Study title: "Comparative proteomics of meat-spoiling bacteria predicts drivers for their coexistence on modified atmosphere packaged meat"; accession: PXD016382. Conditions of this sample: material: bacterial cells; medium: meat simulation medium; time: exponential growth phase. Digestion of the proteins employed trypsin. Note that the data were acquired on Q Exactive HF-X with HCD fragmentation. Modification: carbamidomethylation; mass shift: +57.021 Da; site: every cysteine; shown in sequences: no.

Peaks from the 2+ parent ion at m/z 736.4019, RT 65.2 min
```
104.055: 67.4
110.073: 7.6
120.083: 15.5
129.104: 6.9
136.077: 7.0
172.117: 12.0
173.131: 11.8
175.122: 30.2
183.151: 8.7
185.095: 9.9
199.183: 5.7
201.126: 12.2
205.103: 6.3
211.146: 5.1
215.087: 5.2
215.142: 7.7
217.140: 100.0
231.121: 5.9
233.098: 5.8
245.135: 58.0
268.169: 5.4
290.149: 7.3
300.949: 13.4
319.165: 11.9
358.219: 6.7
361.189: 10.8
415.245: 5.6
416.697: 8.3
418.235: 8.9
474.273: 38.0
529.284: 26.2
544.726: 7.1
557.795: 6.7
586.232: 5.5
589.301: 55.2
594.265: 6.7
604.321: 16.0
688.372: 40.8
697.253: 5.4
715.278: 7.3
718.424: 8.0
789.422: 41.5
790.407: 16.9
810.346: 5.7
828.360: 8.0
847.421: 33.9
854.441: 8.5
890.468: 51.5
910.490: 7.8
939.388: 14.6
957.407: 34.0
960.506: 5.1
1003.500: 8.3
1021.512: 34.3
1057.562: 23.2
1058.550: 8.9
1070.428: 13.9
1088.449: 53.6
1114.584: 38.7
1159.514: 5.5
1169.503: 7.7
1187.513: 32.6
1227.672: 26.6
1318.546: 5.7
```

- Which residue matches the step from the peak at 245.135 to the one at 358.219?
  The gap amounts to 113.084; the matching residue is leucine or isoleucine (L/I) at residue mass 113.084.

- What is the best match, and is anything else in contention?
  MILGPIGWWVGDK
Estimated confidence: near certain, 99%
Other contenders: none

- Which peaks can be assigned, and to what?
  Imm-M (104.055) | y1-H2O (129.104) | a2 (217.140) | b2 (245.135) | int(LGP) (268.169) | y3 (319.165) | b3 (358.219) | b4 (415.245) | y4 (418.235) | y9 2+ (529.284) | y10 2+ (557.795) | y5 (604.321) | y7 (847.421) | y8 (960.506) | y9 (1057.562) | y10 (1114.584) | y11 (1227.672)

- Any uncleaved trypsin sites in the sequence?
  Zero.

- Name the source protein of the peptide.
  PTS system trehalose-specific EIIBC component (treP, A0AAW9K8C0, Carnobacterium maltaromaticum), residues 279 to 291.